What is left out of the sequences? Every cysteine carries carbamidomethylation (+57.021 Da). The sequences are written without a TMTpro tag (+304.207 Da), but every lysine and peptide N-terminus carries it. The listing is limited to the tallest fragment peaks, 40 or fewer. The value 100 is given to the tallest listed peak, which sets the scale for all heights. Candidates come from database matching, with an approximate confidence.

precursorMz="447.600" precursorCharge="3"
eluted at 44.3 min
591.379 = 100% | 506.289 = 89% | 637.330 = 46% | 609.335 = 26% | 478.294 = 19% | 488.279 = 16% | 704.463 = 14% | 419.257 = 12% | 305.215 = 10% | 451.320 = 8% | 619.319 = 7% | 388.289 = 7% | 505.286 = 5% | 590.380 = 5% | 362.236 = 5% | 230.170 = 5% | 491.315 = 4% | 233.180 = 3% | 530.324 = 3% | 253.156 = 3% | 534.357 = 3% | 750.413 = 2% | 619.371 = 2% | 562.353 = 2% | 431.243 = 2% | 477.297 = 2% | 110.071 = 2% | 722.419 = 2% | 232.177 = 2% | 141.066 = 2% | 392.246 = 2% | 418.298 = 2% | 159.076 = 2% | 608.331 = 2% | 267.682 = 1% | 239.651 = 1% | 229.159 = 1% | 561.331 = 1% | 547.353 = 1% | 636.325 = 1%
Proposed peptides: {"GGSMLGT[-18.0106]K": "probable, 90%"}
Theoretical neutral mass: 1339.7779 Da
Share of listed intensity explained: 86%
Cleavages seen: 7 of 7
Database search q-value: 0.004
Measured neutral mass: 1339.778 Da
Residues whose order the peaks leave open: none
Peaks accounted for:
y1: 451.32
y2: 534.36
y2++: 267.68
y3: 591.38
y4: 704.46
b1: 362.24
b2: 419.26
b3: 506.29
b4: 637.33
b5: 750.41
b3-H2O: 488.28
b4-H2O: 619.32
a3: 478.29
a4: 609.34
a5: 722.42
internal GT[-18.0106]: 141.07
cleaved tag: 305.22

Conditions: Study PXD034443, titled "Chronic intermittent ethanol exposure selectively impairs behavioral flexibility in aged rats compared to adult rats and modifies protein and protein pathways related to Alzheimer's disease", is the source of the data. Source organism: Rattus norvegicus. Recorded for this sample: material: hippocampus; time: aged (70 weeks old at start); tmt mix: ethanol gavage and water gavage rats; fraction: 13. Proteins were subjected to digestion with trypsin. Instrument = Q Exactive HF.